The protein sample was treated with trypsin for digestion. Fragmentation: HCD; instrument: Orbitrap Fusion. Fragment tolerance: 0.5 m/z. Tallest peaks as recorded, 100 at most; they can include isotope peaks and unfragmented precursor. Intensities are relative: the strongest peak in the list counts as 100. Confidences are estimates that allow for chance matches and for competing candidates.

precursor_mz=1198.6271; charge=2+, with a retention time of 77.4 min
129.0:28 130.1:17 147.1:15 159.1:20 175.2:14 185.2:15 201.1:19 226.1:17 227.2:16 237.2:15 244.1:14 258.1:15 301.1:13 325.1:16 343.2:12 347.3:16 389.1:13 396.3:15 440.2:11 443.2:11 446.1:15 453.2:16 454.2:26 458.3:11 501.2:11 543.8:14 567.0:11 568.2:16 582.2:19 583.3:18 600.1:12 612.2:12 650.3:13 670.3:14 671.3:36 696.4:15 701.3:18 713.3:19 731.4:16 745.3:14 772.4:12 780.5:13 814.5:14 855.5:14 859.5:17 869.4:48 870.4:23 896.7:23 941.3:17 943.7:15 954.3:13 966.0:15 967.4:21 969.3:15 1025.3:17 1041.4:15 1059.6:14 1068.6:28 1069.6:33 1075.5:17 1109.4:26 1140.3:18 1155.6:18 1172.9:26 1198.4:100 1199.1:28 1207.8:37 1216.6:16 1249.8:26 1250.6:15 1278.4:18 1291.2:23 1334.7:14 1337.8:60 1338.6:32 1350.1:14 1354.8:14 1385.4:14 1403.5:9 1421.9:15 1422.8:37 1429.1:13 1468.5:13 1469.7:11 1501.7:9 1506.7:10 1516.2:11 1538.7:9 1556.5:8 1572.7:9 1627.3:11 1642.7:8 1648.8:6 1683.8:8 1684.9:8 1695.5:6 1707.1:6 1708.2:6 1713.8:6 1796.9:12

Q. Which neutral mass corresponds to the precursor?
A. Evaluating 2 × (m/z − 1.00728) gives 2395.240 Da.

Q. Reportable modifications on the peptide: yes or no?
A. Modifications to report: none.

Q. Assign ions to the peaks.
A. 129.0 y1-H2O, 147.1 y1, 325.1 b3-H2O, 343.2 b3, 347.3 y3, 443.2 a4, 446.1 y4, 453.2 b4-H2O, 454.2 b4-NH3, 582.2 b5-H2O, 600.1 b5, 671.3 y6, 696.4 b6-NH3, 713.3 b6, 772.4 y7, 869.4 y8, 870.4 y8 13C, 1041.4 b10-H2O, 1059.6 b10, 1337.8 y12, 1338.6 y12 13C, 1468.5 y13, 1469.7 y13 13C, 1683.8 y16, 1684.9 y16 13C, 1796.9 y17

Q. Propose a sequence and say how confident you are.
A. QTIQELGGTMPEELPTPQVSIK
Match confidence: confident
Not ruled out: none

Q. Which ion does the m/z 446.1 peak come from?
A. Ion y4 is the peak at m/z 446.1: the last 4 residues (VSIK), charge 1+.

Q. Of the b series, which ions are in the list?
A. b3, b5, b6 and b10.